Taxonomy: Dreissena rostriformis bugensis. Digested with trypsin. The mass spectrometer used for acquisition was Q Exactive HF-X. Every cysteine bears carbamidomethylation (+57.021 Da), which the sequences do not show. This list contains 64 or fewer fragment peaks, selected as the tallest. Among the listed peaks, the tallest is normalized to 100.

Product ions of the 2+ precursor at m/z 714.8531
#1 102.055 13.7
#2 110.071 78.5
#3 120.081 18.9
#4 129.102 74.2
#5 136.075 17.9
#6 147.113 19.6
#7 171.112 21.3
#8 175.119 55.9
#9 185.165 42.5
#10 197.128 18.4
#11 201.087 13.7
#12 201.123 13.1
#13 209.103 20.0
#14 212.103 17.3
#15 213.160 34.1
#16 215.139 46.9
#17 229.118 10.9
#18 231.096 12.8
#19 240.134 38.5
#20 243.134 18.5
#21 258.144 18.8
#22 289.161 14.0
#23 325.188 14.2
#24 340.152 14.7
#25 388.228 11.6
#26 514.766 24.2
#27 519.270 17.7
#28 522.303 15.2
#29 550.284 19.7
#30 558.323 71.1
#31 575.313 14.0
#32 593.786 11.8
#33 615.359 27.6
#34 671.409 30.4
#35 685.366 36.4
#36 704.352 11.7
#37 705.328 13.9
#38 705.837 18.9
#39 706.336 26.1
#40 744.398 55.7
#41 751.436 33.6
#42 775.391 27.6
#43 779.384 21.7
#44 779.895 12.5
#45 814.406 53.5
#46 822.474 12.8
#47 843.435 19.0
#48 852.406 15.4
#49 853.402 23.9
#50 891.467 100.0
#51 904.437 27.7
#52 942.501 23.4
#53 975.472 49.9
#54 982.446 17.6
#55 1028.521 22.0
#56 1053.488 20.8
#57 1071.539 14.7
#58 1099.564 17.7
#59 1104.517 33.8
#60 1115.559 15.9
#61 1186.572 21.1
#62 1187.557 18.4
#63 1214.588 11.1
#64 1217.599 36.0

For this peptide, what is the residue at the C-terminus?
Arginine (R).

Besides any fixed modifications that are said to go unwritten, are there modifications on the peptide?
None.

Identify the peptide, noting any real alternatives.
1. ELDEKEYFSLR, probability 0.99

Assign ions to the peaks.
175.119 y1+ | 814.406 y6+ | 215.139 a2+ | 685.366 y5+ | 706.336 parent-NH3++ | 942.501 y7+ | 1186.572 y9+ | 120.081 imm(F) | 243.134 b2+ | 136.075 imm(Y) | 522.303 y4+ | 340.152 b3-H2O+ | 1071.539 y8+ | 102.055 a1+ | 593.786 y9++

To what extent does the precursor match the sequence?
The expected m/z is 714.8539, making the error -1.1 ppm.

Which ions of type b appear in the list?
b2.

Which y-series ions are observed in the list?
y1, y4, y5, y6, y7, y8 and y9.